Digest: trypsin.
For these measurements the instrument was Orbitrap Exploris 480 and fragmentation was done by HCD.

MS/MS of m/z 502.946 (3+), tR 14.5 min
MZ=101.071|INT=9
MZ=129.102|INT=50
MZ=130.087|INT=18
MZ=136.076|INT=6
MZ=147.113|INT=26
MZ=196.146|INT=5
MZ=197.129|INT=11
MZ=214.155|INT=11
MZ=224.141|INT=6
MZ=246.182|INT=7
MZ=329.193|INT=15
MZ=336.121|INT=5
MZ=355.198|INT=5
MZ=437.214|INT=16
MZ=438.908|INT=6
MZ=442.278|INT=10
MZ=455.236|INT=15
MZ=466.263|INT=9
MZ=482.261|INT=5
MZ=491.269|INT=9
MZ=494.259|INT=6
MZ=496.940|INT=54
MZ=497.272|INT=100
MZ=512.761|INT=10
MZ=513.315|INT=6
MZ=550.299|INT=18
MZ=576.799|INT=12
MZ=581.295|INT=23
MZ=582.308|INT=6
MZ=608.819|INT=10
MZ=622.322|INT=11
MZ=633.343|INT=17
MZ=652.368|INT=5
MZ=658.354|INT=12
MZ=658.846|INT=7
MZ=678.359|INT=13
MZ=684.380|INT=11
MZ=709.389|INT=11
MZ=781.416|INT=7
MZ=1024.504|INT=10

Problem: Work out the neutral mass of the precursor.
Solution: 1505.816 Da, calculated as (m/z − 1.00728) × 3.

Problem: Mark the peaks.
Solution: 147.113 is y1, 246.182 is y2, 466.263 is y4, 581.295 is y5, 709.389 is y6, 355.198 is y6^2+, 455.236 is y8^2+, 1024.504 is y9, 576.799 is y10^2+, 633.343 is y11^2+, 129.102 is y1-H2O, 130.087 is y1-NH3, 224.141 is b2-H2O, 652.368 is b6-NH3, 781.416 is b7-NH3, 622.322 is b11-H2O^2+, 101.071 is a1, 214.155 is a2, 496.940 is p-H2O^3+, 497.272 is p-NH3^3+, 336.121 is int. DGY, 136.076 is imm(Y)

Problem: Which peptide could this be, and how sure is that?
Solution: QLLKDAEKDGYVK
Confidence: confident, 99%

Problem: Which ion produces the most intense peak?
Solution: You are looking at p-NH3^3+ at m/z 497.272, which corresponds to the whole peptide after loss of ammonia.

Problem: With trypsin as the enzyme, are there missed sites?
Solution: Missed sites: 2, after K4 and K8.

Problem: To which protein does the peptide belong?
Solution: F420-dependent formate dehydrogenase 1 subunit beta (fdhB1, Q6LXQ2, Methanococcus maripaludis), residues 226 to 238.